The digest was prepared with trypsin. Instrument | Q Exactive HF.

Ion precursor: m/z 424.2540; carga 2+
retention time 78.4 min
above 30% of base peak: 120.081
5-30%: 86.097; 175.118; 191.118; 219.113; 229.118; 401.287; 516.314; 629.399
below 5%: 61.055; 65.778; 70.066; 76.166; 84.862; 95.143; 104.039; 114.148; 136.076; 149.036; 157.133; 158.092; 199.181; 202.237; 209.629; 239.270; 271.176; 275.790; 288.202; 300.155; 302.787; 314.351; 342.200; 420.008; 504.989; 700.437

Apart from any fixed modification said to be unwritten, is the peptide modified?
No modifications to list.

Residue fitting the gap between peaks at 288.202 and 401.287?
For a gap of 113.085, the match is leucine or isoleucine (L/I), with residue mass 113.084.

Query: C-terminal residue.
The residue is arginine (R).

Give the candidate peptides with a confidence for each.
FALDLLR, probability 99%

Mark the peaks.
immonium F (120.081) | immonium L/I (86.097) | a2 (191.118) | y3 (401.287) | y1 (175.118) | y4 (516.314) | b2 (219.113) | int LD (229.118) | y5 (629.399) | y2-NH3 (271.176) | int ALD (300.155) | y6 (700.437) | y2 (288.202) | y1-NH3 (158.092) | int LDL (342.200)

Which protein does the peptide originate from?
U3 small nucleolar RNA-associated protein 20 (UTP20, P35194), residues 1871 to 1877.

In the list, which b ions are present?
b2.